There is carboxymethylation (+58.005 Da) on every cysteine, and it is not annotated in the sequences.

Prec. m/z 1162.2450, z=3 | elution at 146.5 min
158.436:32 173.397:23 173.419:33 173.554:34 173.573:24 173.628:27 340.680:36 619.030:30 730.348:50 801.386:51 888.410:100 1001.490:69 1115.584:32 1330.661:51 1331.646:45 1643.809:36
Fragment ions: 730.348 y5 | 801.386 y6 +A | 888.410 y7 +S | 1001.490 y8 +L | 1330.661 y11 +SEI | 1643.809 b16
Ranking:
* IVTGQAQDLGDTTTLEDPSVISEILSAYQEYK [0.60]
* anything else [0.40]
Precursor neutral mass: 3483.713 Da

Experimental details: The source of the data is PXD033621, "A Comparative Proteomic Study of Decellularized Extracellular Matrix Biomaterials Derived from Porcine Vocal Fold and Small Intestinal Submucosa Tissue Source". The sample was sourced from Sus scrofa. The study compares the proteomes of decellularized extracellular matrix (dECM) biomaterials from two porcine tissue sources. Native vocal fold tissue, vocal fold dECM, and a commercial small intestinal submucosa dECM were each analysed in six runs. Sample conditions: material: vocal fold; treatment: native (not decellularized). Peptides were generated by digestion with trypsin. MS used: Orbitrap Fusion.